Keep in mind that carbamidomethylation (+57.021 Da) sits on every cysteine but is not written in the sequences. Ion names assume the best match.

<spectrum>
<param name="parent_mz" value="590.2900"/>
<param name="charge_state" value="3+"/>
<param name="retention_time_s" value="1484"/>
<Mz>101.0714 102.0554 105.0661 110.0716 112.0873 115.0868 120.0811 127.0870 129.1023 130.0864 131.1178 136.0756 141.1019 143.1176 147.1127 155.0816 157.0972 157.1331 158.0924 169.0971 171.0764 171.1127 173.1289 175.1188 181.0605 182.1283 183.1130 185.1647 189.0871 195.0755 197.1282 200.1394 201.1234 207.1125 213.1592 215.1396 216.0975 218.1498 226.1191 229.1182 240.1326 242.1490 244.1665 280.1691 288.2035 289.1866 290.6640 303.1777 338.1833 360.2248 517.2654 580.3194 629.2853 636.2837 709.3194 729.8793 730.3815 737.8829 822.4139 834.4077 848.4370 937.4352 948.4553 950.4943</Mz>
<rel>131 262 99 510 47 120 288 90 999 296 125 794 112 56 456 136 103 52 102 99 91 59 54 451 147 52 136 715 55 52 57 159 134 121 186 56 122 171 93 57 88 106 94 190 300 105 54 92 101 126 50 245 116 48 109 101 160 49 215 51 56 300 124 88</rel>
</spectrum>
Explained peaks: 101.0714 Q immonium, 102.0554 E immonium, 110.0716 H immonium, 129.1023 y1-18, 130.0864 y1-17, 147.1127 y1, 185.1647 a2, 200.1394 y2-18, 201.1234 y2-17, 213.1592 b2, 218.1498 y2, 242.1490 int(VAA), 289.1866 y3, 360.2248 y4, 629.2853 y12^2, 834.4077 y8, 948.4553 y9
Possible peptides: {"LVEGLN[+0.9840]GHNCSQVAAAK": "90%"}
Molecular formula: C73H121N23O26S
Calculated monoisotopic mass: 1767.8574 Da
Precursor error: -5.2 ppm
Backbone bonds with an ion: 8 of 16
Source protein: Inhibitor of Bruton tyrosine kinase (IBTK, Q9P2D0)
Protein positions: 222-238
Stretches of unproven order: L1-V2, E3-L5, N6-H8, C10-V13

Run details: Species of origin: Homo sapiens. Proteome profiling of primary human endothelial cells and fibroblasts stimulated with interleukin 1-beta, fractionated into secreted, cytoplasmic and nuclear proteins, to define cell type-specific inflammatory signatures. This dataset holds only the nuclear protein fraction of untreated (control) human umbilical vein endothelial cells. Sample details: strain: primary human umbilical vein endothelial cells (HUVEC); material: cells; extract: nuclear protein fraction; treatment: untreated control; method: Q Exactive, data-dependent label-free. The digesting enzyme was trypsin. Fragmentation mode: HCD.